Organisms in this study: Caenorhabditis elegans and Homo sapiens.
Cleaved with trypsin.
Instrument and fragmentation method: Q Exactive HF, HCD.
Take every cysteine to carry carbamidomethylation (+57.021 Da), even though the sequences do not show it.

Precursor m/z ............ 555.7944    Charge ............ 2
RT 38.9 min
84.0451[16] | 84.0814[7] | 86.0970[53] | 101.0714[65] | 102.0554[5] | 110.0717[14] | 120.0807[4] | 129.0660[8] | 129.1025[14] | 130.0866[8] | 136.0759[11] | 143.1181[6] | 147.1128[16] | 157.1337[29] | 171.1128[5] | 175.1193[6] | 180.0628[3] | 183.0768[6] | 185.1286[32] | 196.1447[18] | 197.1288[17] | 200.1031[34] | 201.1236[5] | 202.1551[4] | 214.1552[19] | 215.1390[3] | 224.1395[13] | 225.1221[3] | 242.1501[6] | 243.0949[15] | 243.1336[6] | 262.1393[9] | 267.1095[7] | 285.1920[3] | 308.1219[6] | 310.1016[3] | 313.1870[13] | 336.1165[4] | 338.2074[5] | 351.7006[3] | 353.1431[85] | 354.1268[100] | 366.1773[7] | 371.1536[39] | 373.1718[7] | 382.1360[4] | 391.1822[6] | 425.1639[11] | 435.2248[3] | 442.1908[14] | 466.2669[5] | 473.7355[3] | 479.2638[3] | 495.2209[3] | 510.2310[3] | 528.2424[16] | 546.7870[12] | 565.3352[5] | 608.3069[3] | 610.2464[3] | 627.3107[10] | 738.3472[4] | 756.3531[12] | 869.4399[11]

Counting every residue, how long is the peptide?
Residues: 9.

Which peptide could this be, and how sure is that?
#1 QLIEVHEDK: secure

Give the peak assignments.
84.05 (E-H2O immonium); 84.08 (K-NH3 immonium); 86.10 (L/I immonium); 101.07 (a1); 102.06 (E immonium); 110.07 (H immonium); 129.10 (y1-H2O); 130.09 (y1-NH3); 147.11 (y1); 214.16 (a2); 224.14 (b2-H2O); 225.12 (b2-NH3); 242.15 (b2); 262.14 (y2); 338.21 (b3-NH3); 351.70 (b6-H2O^2); 366.18 (internal EVH); 373.17 (y3-H2O); 382.14 (internal HED); 391.18 (y3); 435.22 (y7^2); 466.27 (b4-H2O); 473.74 (b8-H2O^2); 479.26 (internal IEVH); 495.22 (internal EVHE); 510.23 (y4-H2O); 528.24 (y4); 546.79 (precursor-H2O^2); 565.34 (b5-H2O); 627.31 (y5); 738.35 (y6-H2O); 756.35 (y6); 869.44 (y7)

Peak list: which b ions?
b2.

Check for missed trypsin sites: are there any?
The peptide contains none.

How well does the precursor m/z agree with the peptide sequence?
The m/z should be 555.7931 in theory, so the error is +2.3 ppm.

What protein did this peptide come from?
long-chain-fatty-acid--CoA ligase (acs-4, Q20121, Caenorhabditis elegans), residues 116 to 124.